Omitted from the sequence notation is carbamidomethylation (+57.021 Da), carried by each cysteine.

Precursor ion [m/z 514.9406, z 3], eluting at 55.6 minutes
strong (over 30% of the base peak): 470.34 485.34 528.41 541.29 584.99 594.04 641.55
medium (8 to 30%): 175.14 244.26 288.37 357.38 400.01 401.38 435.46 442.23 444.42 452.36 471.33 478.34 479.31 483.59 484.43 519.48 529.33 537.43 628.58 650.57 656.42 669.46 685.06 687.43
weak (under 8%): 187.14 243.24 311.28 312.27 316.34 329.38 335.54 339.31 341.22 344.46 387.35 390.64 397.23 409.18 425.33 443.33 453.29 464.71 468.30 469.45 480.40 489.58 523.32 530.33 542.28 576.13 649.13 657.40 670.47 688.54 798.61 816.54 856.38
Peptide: GGELLADAEGTQLIR
Conf.: confident, 99%
Calculated mass: 1541.8049 Da
Bonds covered: 10 of 14
Residues the ladder does not order: G1-E3, G10-Q12
Marked peaks:
- 175.14: y1
- 288.37: y2
- 401.38: y3
- 687.43: y6
- 816.54: y7
- 444.42: y8++
- 537.43: y10++
- 594.04: y11++
- 650.57: y12++
- 244.26: b3
- 357.38: b4
- 470.34: b5
- 541.29: b6
- 656.42: b7
- 856.38: b9
- 628.58: b13++
- 685.06: b14++
- 669.46: y6-H2O
- 400.01: y7-H2O++
- 435.46: y8-H2O++
- 528.41: y10-H2O++
- 584.99: y11-H2O++
- 641.55: y12-H2O++
- 339.31: b4-H2O
- 452.36: b5-H2O
- 523.32: b6-H2O
- 471.33: b5 13C
- 542.28: b6 13C
- 657.40: b7 13C
- 688.54: y6 13C

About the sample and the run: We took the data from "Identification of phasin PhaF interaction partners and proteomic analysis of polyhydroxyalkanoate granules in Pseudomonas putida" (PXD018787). The sample analysed here came from Pseudomonas putida KT2440. Experimental condition: strain: KT2440; material: soluble cell lysate, Ni-Sepharose eluate; treatment: His6-PhaF bait pull-down; medium: M63 nitrogen-limited minimal medium with 15 mM sodium octanoate; time: 24 hours; extract: Ni-Sepharose affinity elution. Protease for the digest: trypsin. Acquired on LTQ Orbitrap Velos with CID. Expect fragment mass errors of up to 0.5 m/z.